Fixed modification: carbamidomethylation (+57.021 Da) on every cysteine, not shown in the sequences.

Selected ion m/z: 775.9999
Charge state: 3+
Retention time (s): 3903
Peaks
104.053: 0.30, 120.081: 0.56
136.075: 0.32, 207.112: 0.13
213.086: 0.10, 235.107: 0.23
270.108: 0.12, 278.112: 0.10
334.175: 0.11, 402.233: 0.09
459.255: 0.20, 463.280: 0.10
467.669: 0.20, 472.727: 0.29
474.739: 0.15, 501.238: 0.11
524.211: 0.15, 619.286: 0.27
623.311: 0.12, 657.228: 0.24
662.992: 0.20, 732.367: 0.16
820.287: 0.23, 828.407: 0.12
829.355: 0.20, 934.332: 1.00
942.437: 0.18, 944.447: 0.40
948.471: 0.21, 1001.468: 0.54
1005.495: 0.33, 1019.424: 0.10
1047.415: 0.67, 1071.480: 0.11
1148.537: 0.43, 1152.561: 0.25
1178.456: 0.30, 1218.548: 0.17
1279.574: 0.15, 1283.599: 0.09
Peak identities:
- y4, 402.233
- y5 +G, 459.255
- y6 +C, 619.286
- y7 +I, 732.367
- y9 +PD, 944.447
- y9^2, 472.727
- y10 +G, 1001.468
- y10^2, 501.238
- y11 +F, 1148.537
- y12 +M, 1279.574
- b6, 657.228
- b7 +Y, 820.287
- b8 +N, 934.332
- b8^2, 467.669
- b9 +I, 1047.415
- b9^2, 524.211
- b10 +M, 1178.456
- a9, 1019.424
- int PD, 213.086
- int GPD, 270.108
- int YN, 278.112
- Imm-M, 104.053
- Imm-F, 120.081
- Imm-Y, 136.075
Proposed peptide: MHGDSEYNIMFGPDICGPGTK (prob. 99%)
Calculated monoisotopic mass: 2324.9864 Da | Matched intensity: 72% | Source protein: Calreticulin (CALR, P27797) | Protein's organism: Homo sapiens | Precursor neutral mass: 2324.978 Da

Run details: The sample was sourced from Homo sapiens. Conditions of this sample: extract: whole proteome; method: triplex SILAC (light/medium/heavy), basic reversed-phase fractionation, Q Exactive; silac mix: light lenalidomide 1 uM, medium lenalidomide 10 uM, heavy DMSO; fraction: 06. Fragmentation by HCD.